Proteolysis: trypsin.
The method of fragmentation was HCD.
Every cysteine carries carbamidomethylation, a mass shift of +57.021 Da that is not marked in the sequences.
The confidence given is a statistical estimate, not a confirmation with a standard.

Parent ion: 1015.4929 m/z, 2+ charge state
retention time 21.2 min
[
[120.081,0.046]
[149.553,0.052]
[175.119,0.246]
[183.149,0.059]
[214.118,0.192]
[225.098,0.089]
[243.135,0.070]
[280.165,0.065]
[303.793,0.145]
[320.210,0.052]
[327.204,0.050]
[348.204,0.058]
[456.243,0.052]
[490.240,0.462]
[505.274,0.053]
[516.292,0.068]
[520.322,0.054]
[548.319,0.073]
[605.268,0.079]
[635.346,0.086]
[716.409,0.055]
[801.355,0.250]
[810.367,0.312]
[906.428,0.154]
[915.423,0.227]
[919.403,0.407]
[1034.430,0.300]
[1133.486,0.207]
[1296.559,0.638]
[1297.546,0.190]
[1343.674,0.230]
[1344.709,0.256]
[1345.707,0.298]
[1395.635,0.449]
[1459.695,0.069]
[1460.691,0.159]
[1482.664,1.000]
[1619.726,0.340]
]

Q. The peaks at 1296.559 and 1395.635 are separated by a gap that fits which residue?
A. gap=99.076; residue=valine (V); residue mass=99.068

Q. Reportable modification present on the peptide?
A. None to report.

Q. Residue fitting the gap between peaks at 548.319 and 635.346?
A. The spacing of 87.027 matches serine (S), whose residue mass is 87.032.

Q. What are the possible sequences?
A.
* LSPLHSVYVDQWDWER [99%]

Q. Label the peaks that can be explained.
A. y1+ = 175.119, internal HS = 225.098, b3-H2O+ = 280.165, internal PLH = 348.204, y3+ = 490.240, a5+ = 520.322, b5+ = 548.319, y4+ = 605.268, b6+ = 635.346, b7-H2O+ = 716.409, y12-H2O++ = 801.355, y12++ = 810.367, y14-H2O++ = 906.428, y14++ = 915.423, y6+ = 919.403, y7+ = 1034.430, y8+ = 1133.486, y9+ = 1296.559, y10+ = 1395.635, y11+ = 1482.664, y12+ = 1619.726

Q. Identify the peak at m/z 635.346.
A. The peak at m/z 635.346 comes from b6+, that is, the first 6 residues (LSPLHS), charge 1+.

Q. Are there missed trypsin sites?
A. No missed sites.